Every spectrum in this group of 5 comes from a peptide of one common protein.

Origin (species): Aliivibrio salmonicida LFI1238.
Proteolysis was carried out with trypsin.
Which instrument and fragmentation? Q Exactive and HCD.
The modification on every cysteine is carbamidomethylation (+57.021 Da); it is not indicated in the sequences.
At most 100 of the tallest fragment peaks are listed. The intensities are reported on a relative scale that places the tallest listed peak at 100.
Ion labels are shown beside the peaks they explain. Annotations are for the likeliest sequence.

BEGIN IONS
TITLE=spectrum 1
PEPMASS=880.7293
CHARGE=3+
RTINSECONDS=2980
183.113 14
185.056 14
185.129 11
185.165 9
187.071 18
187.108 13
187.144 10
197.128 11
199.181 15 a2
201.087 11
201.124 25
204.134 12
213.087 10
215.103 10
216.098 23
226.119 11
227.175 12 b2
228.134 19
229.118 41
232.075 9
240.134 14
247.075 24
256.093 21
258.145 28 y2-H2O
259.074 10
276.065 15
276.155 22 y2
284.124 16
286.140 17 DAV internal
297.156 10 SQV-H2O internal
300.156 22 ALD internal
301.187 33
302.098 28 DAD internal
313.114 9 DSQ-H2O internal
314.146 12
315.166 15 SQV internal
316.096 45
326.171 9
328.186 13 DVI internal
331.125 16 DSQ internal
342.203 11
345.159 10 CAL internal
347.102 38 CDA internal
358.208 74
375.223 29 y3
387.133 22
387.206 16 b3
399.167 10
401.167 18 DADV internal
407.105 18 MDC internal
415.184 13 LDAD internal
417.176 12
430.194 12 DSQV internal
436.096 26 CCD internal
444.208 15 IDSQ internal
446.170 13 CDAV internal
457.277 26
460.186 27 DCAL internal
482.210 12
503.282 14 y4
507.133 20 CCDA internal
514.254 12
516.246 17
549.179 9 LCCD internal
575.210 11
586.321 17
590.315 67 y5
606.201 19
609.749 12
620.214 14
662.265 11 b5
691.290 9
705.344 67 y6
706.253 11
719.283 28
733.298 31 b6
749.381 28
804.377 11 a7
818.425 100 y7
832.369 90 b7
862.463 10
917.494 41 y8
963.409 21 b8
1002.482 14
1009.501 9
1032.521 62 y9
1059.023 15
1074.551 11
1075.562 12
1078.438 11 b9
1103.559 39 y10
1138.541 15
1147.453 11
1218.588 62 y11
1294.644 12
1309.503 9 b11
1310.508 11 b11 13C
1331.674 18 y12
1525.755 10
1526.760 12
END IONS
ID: ILCCDAVMDCALDADVIDSQVEK
ID confidence: firm
Other candidates: none

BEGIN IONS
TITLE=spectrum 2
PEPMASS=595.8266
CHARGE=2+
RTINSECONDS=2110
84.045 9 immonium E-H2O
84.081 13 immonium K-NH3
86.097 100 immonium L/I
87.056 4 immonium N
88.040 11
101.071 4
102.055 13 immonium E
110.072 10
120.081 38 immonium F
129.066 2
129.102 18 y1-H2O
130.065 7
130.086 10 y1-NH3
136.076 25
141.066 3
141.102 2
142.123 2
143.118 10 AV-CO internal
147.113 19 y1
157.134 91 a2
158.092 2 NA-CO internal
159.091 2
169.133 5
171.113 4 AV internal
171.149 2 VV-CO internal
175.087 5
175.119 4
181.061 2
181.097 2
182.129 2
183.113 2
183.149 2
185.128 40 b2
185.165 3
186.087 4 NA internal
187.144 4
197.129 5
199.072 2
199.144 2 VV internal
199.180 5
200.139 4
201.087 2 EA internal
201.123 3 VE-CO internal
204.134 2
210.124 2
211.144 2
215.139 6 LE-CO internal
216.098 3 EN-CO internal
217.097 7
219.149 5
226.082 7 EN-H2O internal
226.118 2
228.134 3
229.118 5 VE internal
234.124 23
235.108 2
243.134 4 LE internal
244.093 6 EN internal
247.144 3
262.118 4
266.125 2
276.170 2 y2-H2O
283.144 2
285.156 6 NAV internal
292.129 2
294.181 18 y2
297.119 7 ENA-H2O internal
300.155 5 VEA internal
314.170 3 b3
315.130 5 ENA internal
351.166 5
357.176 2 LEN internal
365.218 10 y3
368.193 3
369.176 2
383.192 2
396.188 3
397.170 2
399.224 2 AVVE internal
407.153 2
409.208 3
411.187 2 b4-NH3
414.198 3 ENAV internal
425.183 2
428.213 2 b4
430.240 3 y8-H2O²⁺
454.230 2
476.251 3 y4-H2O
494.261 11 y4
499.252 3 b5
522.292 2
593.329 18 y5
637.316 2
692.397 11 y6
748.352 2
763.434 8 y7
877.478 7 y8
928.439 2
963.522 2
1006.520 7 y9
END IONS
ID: ALENAVVEAFK
ID confidence: firm
Other candidates: none
Probable second peptide in the scan: NFYQDIDFK/2 at m/z 595.28, with b2 262.118, y3 409.208, b3 425.183, y4 522.292, y5 637.316, y7 928.439

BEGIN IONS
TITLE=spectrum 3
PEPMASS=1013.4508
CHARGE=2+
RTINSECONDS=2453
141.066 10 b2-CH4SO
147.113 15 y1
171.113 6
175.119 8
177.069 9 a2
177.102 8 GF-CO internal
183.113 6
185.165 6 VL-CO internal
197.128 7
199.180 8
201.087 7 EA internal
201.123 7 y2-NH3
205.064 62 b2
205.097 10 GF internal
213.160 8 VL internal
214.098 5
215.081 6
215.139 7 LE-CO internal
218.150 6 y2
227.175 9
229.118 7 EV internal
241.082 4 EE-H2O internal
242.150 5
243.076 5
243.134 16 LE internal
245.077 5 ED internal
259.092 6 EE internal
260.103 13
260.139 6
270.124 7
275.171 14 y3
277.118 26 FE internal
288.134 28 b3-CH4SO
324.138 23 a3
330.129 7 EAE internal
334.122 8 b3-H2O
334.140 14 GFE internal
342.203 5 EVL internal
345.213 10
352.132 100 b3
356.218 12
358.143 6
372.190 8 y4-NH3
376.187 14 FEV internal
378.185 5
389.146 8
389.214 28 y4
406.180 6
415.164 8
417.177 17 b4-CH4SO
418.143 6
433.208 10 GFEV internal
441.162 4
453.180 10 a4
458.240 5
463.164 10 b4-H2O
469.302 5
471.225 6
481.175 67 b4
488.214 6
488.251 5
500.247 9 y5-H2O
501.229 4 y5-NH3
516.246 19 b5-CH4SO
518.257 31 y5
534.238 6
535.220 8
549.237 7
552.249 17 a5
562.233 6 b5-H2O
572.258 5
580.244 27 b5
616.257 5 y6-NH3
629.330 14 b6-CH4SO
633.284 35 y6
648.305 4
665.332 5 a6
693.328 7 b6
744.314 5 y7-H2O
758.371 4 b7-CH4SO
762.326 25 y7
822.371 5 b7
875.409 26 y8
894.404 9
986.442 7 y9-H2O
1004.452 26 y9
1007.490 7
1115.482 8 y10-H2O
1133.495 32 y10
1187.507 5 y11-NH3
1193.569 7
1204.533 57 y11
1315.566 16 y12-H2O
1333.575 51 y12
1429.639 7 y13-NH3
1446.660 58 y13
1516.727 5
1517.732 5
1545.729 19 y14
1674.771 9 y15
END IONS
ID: M(+15.99)GFEVLEAEELEDENGAK
ID confidence: firm
Other candidates: none

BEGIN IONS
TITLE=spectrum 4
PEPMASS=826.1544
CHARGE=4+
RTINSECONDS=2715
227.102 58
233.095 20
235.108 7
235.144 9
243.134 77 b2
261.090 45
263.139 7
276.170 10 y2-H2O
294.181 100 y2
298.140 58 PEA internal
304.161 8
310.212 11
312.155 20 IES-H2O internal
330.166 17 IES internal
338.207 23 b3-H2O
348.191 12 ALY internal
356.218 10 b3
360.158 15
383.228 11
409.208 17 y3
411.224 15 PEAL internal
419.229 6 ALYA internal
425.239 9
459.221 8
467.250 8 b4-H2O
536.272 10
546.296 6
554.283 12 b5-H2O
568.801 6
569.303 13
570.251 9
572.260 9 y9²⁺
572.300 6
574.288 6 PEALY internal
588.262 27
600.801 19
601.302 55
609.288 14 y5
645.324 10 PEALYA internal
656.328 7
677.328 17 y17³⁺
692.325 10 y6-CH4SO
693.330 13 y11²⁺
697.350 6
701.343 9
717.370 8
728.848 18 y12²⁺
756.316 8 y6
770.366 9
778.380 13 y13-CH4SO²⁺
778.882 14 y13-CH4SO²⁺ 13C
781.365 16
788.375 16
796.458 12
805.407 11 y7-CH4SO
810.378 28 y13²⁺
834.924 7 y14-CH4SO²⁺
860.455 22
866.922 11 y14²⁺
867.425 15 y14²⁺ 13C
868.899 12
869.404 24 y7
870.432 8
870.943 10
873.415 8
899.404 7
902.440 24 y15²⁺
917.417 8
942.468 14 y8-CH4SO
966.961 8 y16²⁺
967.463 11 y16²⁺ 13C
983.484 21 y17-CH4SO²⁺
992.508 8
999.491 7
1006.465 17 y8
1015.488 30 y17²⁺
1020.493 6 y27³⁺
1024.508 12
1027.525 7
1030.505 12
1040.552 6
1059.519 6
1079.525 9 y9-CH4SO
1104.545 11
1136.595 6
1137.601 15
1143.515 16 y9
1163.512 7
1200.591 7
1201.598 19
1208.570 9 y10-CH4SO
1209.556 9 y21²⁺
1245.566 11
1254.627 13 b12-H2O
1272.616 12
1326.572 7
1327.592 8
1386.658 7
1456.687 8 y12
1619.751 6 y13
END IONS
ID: EIIESLKADGSEPEALYAIEHHLM(+15.99)AEDFK
ID confidence: firm
Other candidates: none

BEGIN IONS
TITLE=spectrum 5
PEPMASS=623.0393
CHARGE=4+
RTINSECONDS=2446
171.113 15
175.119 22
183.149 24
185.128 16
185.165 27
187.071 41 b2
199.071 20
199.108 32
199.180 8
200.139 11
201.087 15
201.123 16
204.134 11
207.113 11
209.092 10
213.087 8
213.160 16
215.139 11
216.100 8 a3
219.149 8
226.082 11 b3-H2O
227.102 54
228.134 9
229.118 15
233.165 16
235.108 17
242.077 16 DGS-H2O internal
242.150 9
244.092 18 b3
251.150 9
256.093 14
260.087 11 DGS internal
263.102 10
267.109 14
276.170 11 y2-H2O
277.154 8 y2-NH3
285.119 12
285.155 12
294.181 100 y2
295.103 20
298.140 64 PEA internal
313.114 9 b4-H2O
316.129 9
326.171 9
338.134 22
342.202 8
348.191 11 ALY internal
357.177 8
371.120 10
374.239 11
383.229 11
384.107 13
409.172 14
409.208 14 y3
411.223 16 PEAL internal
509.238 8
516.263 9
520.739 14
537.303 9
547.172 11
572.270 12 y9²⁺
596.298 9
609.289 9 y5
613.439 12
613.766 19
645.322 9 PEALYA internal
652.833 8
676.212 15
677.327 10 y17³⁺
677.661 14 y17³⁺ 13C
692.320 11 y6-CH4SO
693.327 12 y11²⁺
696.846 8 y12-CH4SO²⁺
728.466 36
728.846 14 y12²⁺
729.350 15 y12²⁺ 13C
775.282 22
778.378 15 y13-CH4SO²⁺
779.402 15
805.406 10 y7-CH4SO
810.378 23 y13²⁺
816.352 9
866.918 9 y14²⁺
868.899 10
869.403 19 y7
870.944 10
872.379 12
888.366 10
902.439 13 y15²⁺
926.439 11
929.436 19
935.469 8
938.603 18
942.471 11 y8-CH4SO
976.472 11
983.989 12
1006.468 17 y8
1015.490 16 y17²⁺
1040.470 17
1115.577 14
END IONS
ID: ADGSEPEALYAIEHHLM(+15.99)AEDFK
ID confidence: firm
Other candidates: none
Probable second peptide in the scan: LVVHSENM(+15.99)PIDLLLVR/3 at m/z 622.02, with y1 175.119, b2 213.160, y5 613.439, y6 728.466, b7 779.402, b8 926.439, y8 938.603

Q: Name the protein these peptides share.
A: Regulator of ribonuclease activity B (rraB, B6EMS8).

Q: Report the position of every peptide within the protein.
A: EIIESLKADGSEPEALYAIEHHLMAEDFK (23-51), ADGSEPEALYAIEHHLMAEDFK (30-51), ALENAVVEAFK (52-62), MGFEVLEAEELEDENGAK (63-80), ILCCDAVMDCALDADVIDSQVEK (81-103).

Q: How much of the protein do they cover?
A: 81 of 138 residues, which is 59%.